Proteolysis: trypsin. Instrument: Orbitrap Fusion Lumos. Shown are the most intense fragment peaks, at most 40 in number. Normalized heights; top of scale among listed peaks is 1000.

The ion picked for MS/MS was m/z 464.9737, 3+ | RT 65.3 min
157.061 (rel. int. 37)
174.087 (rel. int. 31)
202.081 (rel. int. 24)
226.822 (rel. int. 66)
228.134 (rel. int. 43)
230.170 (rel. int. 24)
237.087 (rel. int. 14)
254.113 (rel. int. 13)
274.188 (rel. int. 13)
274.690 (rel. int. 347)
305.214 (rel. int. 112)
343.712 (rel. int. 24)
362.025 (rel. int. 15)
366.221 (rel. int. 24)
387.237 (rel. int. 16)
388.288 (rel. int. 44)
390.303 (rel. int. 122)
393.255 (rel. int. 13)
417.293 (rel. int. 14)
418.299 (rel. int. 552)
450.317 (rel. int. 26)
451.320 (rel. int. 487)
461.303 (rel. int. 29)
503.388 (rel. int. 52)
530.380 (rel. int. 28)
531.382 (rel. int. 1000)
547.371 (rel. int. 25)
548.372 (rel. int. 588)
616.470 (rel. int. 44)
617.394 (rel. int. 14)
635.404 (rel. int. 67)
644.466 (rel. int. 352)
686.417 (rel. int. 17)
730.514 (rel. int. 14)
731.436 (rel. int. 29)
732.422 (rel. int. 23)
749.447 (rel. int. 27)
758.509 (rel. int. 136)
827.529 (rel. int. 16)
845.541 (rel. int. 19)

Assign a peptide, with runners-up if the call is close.
(+304.21)-ILINSPK(+304.21), very high

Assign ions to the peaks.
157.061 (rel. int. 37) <unknown>
174.087 (rel. int. 31) <NS-CO internal>
202.081 (rel. int. 24) <NS internal>
226.822 (rel. int. 66) <unknown>
228.134 (rel. int. 43) <IN internal>
230.170 (rel. int. 24) <unknown>
237.087 (rel. int. 14) <unknown>
254.113 (rel. int. 13) <unknown>
274.188 (rel. int. 13) <unknown>
274.690 (rel. int. 347) <y2^2+>
305.214 (rel. int. 112) <intact tag>
343.712 (rel. int. 24) <unknown>
362.025 (rel. int. 15) <unknown>
366.221 (rel. int. 24) <y4-H2O^2+>
387.237 (rel. int. 16) <unknown>
388.288 (rel. int. 44) <unknown>
390.303 (rel. int. 122) <a1>
393.255 (rel. int. 13) <unknown>
417.293 (rel. int. 14) <unknown>
418.299 (rel. int. 552) <b1>
450.317 (rel. int. 26) <unknown>
451.320 (rel. int. 487) <y1>
461.303 (rel. int. 29) <unknown>
503.388 (rel. int. 52) <a2>
530.380 (rel. int. 28) <unknown>
531.382 (rel. int. 1000) <b2>
547.371 (rel. int. 25) <unknown>
548.372 (rel. int. 588) <y2>
616.470 (rel. int. 44) <a3>
617.394 (rel. int. 14) <y3-H2O>
635.404 (rel. int. 67) <y3>
644.466 (rel. int. 352) <b3>
686.417 (rel. int. 17) <unknown>
730.514 (rel. int. 14) <a4>
731.436 (rel. int. 29) <y4-H2O>
732.422 (rel. int. 23) <y4-NH3>
749.447 (rel. int. 27) <y4>
758.509 (rel. int. 136) <b4>
827.529 (rel. int. 16) <b5-H2O>
845.541 (rel. int. 19) <b5>

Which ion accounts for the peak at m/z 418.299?
m/z 418.299: b1, the first residue (I), charge 1+.

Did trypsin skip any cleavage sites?
No.

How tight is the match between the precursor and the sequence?
Theory gives m/z 464.9739; the error is then -0.3 ppm.

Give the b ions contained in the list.
b1, b2, b3, b4 and b5.